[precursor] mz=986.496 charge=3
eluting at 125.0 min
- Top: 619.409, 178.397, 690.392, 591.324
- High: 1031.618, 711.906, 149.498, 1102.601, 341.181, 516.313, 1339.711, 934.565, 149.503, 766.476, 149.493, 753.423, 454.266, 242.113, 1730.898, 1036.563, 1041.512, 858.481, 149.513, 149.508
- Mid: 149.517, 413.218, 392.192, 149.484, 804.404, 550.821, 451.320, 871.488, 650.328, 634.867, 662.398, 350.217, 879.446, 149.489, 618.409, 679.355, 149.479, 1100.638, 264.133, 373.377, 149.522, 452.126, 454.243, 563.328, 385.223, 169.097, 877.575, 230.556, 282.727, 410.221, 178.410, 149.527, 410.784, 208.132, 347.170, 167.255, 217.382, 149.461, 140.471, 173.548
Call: [Acetyl]-AQVLHVPAPFPGT[Phospho]PGPAS[Phospho]PPAFPAK[TMTpro]
Confidence: 0.99
Chemical formula: C127[13C]7H204N30[15N]2O39P2
Intensity explained: 56%
From protein: KN motif and ankyrin repeat domain-containing protein 2 (KANK2, Q63ZY3)
Residues: 2-26
Taxon: Homo sapiens
Peak labels: 451.320 (y1) | 619.409 (y3) | 766.476 (y4) | 934.565 (y6) | 1031.618 (y7) | 516.313 (y7 2+) | 242.113 (b2) | 341.181 (b3) | 454.266 (b4) | 591.324 (b5) | 690.392 (b6) | 858.481 (b8) | 1102.601 (b10) | 1100.638 (y8-H3PO4) | 550.821 (y8-H3PO4 2+) | 634.867 (y10-H3PO4 2+) | 711.906 (y12-H3PO4 2+) | 879.446 (y15-H3PO4 2+) | 385.223 (b7-H2O 2+) | 1339.711 (b13-H3PO4) | 563.328 (a5) | 662.398 (a6) | 169.097 (int(PA)) | 350.217 (int(VLH)) | 413.218 (int(PAPF))

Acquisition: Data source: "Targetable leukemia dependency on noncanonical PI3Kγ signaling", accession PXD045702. The sample was prepared from Homo sapiens. Sample details: extract: phosphopeptide enrichment (Fe-NTA). Proteins were cut into peptides with trypsin. MS/MS on Orbitrap Fusion Lumos, fragmentation by HCD.